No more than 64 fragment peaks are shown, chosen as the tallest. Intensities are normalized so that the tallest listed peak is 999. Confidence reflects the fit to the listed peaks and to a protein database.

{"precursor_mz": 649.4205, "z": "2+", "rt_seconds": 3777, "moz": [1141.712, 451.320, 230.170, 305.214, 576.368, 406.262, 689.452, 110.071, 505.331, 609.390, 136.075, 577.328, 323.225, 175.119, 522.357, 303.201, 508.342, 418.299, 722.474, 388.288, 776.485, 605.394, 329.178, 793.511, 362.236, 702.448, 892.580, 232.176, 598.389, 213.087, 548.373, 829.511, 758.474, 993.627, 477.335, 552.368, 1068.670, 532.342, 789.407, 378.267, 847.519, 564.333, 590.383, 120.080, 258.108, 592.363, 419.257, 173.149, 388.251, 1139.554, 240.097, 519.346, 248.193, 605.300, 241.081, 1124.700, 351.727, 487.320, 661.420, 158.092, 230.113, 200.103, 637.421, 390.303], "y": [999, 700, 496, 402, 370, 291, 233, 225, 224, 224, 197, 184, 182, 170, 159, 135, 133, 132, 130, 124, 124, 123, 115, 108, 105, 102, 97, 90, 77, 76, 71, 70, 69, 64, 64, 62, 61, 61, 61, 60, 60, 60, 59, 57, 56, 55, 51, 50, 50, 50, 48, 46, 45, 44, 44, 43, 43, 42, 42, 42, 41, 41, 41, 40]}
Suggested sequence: (+304.21)-TVALSAK(+304.21)
Assignment confidence: secure
Chemical formula: C46[13C]14H106N10[15N]4O16 | Mass error: +0.2 ppm | Explained intensity: 42% | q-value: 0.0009 | From protein: Probable E3 ubiquitin-protein ligase IRF2BPL (Irf2bpl, Q8K3X4) | Location: 80-86 | Observed mass: 1296.826 Da | Residues the ladder does not order: none
Fragment assignments: [(305.21, "intact tag"), (378.27, "a(1)"), (388.25, "y(5)-H2O++"), (406.26, "b(1)"), (451.32, "y(1)"), (477.34, "a(2)"), (487.32, "b(2)-H2O"), (505.33, "b(2)"), (522.36, "y(2)"), (548.37, "a(3)"), (576.37, "b(3)"), (592.36, "y(3)-NH3"), (609.39, "y(3)"), (689.45, "b(4)"), (722.47, "y(4)"), (758.47, "b(5)-H2O"), (776.49, "b(5)"), (793.51, "y(5)"), (829.51, "b(6)-H2O"), (847.52, "b(6)"), (892.58, "y(6)")]
Likely also present: (+304.21)-GGGTPDANSLAPPGK(+304.21), 3+, precursor 649.70. Ions: b(2) 419.26, y(2) 508.34, b(4) 577.33, y(3) 605.39, y(4) 702.45, b(6) 789.41

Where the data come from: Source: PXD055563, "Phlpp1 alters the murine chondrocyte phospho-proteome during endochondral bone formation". The specimen is from Mus musculus. The sample: material: chondrocytes; extract: total protein (unenriched); fraction: 03. Proteins were proteolysed with trypsin. The data come from Orbitrap Fusion Lumos.